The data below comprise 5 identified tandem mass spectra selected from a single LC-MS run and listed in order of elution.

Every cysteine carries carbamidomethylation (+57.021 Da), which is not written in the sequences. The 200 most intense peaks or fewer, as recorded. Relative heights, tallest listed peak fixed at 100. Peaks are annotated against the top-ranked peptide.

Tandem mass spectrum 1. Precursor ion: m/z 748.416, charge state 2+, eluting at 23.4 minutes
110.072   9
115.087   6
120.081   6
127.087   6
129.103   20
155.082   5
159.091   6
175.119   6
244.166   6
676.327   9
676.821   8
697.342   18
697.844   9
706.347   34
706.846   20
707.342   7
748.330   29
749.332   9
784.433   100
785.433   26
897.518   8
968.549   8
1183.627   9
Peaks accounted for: 175.119 y1, 784.433 y7, 897.518 y8, 968.549 y9, 785.433 y7 isotope
Putative peptide: LAQSQALPPSSLQR (0.90)

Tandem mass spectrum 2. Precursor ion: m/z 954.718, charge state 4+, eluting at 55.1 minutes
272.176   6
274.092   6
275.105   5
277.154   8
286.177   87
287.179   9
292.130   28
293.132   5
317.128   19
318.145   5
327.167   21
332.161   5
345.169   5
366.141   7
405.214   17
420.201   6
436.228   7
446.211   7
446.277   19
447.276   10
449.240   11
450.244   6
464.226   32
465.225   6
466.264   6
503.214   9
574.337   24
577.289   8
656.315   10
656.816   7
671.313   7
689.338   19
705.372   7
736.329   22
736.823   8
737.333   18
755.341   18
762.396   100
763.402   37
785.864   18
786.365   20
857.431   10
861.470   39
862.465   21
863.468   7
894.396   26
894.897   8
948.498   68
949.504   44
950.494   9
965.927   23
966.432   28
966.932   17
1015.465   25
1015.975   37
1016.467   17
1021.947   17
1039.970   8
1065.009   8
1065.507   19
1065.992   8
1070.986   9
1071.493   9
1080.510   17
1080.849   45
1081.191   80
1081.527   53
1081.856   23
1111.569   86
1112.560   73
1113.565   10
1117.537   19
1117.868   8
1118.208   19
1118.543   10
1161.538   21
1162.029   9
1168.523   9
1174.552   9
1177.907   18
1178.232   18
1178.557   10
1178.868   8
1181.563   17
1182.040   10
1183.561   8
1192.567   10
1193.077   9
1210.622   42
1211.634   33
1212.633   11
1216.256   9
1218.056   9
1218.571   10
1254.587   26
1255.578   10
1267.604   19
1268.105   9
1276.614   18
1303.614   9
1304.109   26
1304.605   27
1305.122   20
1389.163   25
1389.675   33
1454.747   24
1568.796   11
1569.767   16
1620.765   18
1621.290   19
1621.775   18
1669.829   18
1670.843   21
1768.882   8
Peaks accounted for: 446.277 y3, 574.337 y4, 705.372 y5, 762.396 y6, 861.470 y7, 948.498 y8, 1111.569 y9, 1210.622 y10, 1568.796 y14, 1669.829 y15, 1768.882 y16, 689.338 y18^3+, 1080.510 y29^3+, 286.177 b3, 449.240 b4, 577.289 b5, 1182.040 b21^2+, 1303.614 b24^2+, 1183.561 y21-NH3^2+, 1267.604 y23-NH3^2+, 1015.465 b18-H2O^2+, 1015.975 b18-NH3^2+, 1065.009 b19-H2O^2+, 1065.507 b19-NH3^2+, 277.154 int(IY), 292.130 int(YQ), 317.128 int(GMQ), 318.145 int(PYG), 327.167 int(PQT), 332.161 int(APY), 405.214 int(IYQ), 464.226 int(PQTH), 287.179 b3 isotope, 293.132 int(YQ) isotope, 447.276 y3 isotope, 450.244 b4 isotope, 465.225 int(PQTH) isotope, 763.402 y6 isotope, 949.504 y8 isotope, 1080.849 y29^3+ isotope, 1081.191 y29^3+ 2nd isotope, 1081.527 y29^3+ 3rd isotope, 1211.634 y10 isotope, 1212.633 y10 2nd isotope, 1268.105 y23-NH3^2+ isotope, 1670.843 y15 isotope
Putative peptide: TAIYQPQTHPQPAPYGHCVTDSGVVYSVGMQWLK (0.90)

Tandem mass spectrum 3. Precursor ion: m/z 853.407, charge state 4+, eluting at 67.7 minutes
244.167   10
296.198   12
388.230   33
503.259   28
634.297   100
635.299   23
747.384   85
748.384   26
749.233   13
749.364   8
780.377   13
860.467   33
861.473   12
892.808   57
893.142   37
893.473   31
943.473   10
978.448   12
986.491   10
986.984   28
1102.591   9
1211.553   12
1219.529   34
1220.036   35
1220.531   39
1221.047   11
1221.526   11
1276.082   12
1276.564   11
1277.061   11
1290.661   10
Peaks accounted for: 388.230 y3, 503.259 y4, 634.297 y5, 747.384 y6, 860.467 y7, 1102.591 y9, 986.491 y16^2+, 1211.553 b11, 1219.529 b21^2+, 1276.082 b22^2+, 635.299 y5 isotope, 748.384 y6 isotope, 861.473 y7 isotope, 1220.036 b21^2+ isotope, 1220.531 b21^2+ 2nd isotope
Putative peptide: SQSSVFHGFFSMPETHCQTLELLLMDNVR (0.90)

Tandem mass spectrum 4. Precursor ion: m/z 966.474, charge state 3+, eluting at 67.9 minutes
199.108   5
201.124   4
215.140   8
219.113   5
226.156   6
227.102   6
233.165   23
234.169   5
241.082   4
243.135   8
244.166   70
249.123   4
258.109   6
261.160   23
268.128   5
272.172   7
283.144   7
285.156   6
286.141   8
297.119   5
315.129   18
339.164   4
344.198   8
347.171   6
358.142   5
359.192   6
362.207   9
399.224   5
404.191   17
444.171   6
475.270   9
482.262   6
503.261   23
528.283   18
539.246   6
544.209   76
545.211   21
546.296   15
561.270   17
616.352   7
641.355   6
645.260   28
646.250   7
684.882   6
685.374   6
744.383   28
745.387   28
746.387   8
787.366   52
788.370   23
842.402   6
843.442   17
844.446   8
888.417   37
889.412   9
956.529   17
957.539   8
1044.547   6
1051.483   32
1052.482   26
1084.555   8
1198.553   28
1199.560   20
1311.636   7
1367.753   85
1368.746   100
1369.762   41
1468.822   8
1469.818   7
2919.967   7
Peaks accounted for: 244.166 y2, 359.192 y3, 561.270 y5, 787.366 y7, 888.417 y8, 1051.483 y9, 1198.553 y10, 1311.636 y11, 219.113 b2, 347.171 b3, 404.191 b4, 503.261 b5, 616.352 b6, 1044.547 b10, 226.156 y2-H2O, 475.270 a5, 268.128 int(EGV-H2O), 285.156 int(QGV), 286.141 int(EGV), 297.119 int(EGQ-H2O), 315.129 int(EGQ), 358.142 int(PEM), 399.224 int(GVLE), 444.171 int(EGQE), 544.209 int(PEMAD), 545.211 int(PEMAD) isotope, 788.370 y7 isotope, 1052.482 y9 isotope, 1199.560 y10 isotope
Putative peptide: AFQGVLELEGVEGQELFYTPEMADPK (0.99)

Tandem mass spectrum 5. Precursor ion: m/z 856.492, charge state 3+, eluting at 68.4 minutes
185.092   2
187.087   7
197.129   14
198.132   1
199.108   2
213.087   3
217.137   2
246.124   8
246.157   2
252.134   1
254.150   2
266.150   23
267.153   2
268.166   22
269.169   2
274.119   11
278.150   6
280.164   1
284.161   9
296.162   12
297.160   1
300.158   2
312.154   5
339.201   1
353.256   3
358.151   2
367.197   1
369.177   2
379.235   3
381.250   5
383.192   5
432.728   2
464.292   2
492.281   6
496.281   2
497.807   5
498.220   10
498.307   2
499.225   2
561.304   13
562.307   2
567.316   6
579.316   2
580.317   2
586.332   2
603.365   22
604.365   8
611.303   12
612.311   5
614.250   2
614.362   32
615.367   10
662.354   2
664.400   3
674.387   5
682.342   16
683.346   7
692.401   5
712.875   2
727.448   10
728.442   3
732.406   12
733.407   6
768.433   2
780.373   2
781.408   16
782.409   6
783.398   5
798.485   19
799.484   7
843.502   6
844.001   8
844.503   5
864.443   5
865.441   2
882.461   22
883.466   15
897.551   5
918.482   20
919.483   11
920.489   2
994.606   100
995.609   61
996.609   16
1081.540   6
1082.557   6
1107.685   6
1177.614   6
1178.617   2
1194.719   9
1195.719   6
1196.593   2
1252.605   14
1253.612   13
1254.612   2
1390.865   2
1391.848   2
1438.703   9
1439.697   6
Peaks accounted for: 614.362 y6, 727.448 y7, 798.485 y8, 897.551 y9, 994.606 y10, 497.807 y10^2+, 1107.685 y11, 1194.719 y12, 843.502 y17^2+, 213.087 b2, 312.154 b3, 369.177 b4, 498.220 b5, 611.303 b6, 682.342 b7, 781.408 b8, 882.461 b9, 1177.614 b12, 864.443 b9-H2O, 185.092 a2, 284.161 a3, 197.129 int(PV), 199.108 int(TP), 254.150 int(PVG), 268.166 int(PVA), 278.150 int(TPP-H2O), 296.162 int(TPP), 300.158 int(GEI), 339.201 int(PAVA), 381.250 int(LPVA), 383.192 int(PVGE), 492.281 int(PPTPV), 496.281 int(PVGEI), 567.316 int(PVGEIA), 579.316 int(PPTPVS), 198.132 int(PV) isotope, 269.169 int(PVA) isotope, 498.307 y10^2+ isotope, 499.225 b5 isotope, 612.311 b6 isotope, 615.367 y6 isotope, 683.346 b7 isotope, 782.409 b8 isotope, 799.484 y8 isotope, 844.001 y17^2+ isotope, 844.503 y17^2+ 2nd isotope, 865.441 b9-H2O isotope, 883.466 b9 isotope, 995.609 y10 isotope, 996.609 y10 2nd isotope, 1178.617 b12 isotope, 1195.719 y12 isotope
Putative peptide: DPVGEIAVTPPTPVSLPVALPAVATR (0.99)

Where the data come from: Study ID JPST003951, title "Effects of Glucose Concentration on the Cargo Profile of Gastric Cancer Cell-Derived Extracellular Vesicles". Material from Mus musculus was analysed. Sample conditions: strain: GAN-KP gastric cancer cells; material: extracellular vesicles from conditioned medium. Protease for the digest: trypsin. Tandem mass spectra were obtained on Q Exactive.